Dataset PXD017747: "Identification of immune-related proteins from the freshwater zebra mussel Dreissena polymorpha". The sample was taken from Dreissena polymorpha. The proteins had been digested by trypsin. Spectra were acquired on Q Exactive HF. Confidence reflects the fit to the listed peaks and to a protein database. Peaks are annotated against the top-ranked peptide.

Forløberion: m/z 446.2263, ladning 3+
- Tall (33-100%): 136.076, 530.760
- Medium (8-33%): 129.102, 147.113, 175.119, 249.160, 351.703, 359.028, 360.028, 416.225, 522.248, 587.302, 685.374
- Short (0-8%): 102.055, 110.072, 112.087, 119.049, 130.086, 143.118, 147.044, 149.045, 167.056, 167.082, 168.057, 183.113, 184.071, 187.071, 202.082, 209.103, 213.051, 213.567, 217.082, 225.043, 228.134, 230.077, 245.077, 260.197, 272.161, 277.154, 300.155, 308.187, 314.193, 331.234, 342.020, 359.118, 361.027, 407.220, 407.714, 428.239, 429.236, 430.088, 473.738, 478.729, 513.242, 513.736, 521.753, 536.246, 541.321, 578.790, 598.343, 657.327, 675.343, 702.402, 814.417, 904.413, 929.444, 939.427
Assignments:
- 175.119: y1
- 308.187: y5++
- 702.402: y6
- 351.703: y6++
- 416.225: y7++
- 473.738: y8++
- 530.760: y9++
- 587.302: y10++
- 277.154: b2
- 314.193: y2-NH3
- 428.239: y3-NH3
- 541.321: y4-NH3
- 598.343: y5-NH3
- 685.374: y6-NH3
- 814.417: y7-NH3
- 407.220: y7-H2O++
- 407.714: y7-NH3++
- 929.444: y8-NH3
- 521.753: y9-H2O++
- 522.248: y9-NH3++
- 578.790: y10-NH3++
- 249.160: a2
- 202.082: int ND-CO
- 217.082: int ES
- 228.134: int LN
- 230.077: int ND
- 245.077: int DE
- 359.118: int NDE
- 102.055: Imm-E
- 112.087: Imm-R-NH3
- 136.076: Imm-Y
Leading candidate: YLNDESGLNRR
Estimated confidence: high, 99%
Alternative assignments: none
PTMs: none; Formula: C55H89N19O20; Calculated mass: 1335.6531 Da; Bond coverage: 7 of 10; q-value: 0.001; Protein match: Septin (DPMN_013762, A0A9D4N610); Organism: Dreissena polymorpha; Order taken from the database: G7-R10